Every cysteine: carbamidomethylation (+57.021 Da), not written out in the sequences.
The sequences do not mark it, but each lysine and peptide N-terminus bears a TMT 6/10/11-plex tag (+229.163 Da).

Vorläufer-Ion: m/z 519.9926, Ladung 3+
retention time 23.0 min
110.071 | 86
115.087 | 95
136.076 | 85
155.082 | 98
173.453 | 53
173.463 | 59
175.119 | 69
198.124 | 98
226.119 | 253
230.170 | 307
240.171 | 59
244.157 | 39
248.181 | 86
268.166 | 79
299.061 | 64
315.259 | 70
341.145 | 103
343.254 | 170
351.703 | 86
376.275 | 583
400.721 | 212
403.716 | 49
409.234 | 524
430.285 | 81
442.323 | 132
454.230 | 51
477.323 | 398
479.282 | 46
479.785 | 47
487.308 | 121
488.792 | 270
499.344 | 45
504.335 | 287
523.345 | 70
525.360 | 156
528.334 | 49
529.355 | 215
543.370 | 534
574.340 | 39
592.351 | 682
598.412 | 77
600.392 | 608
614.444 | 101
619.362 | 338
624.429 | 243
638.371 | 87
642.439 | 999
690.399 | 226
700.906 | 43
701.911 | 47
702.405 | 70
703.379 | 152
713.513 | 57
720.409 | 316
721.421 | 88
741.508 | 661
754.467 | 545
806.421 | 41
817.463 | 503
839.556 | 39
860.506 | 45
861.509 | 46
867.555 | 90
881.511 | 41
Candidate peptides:
- IVTVVPQDTK (99%)
PTMs: only the fixed ones
Formula: C65[13C]8H126N14[15N]2O20
Monoisotopic mass: 1556.9543 Da
Precursor error: +1.0 ppm
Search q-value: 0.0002
From protein: Elongator complex protein 1 (ELP1, O95163)
Protein positions: 697-706
Protein's organism: Homo sapiens
Residues whose order the peaks leave open: none
Annotated peaks:
int(PQ-CO) 198.124
int(PQ) 226.119
whole tag 230.170
a1 315.259
int(PQD) 341.145
b1 343.254
y4-H2O++ 351.703
y1 376.275
y5-NH3++ 400.721
y5++ 409.234
b2 442.323
y2 477.323
b3-H2O 525.360
b3 543.370
y3-H2O 574.340
y3 592.351
a4 614.444
b4-H2O 624.429
b4 642.439
y4-NH3 703.379
a5 713.513
y4 720.409
b5 741.508
y5 817.463

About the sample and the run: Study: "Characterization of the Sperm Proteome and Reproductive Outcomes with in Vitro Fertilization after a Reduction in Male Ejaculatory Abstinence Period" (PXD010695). The biological source of the sample is Homo sapiens. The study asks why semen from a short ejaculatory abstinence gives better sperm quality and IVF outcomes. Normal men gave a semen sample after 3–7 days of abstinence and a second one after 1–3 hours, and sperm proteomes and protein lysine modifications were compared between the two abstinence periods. Recorded for this sample: material: sperm from semen; clinical group: normal. Digestion was done with trypsin. Mass spectrometer Orbitrap Fusion, fragmentation HCD.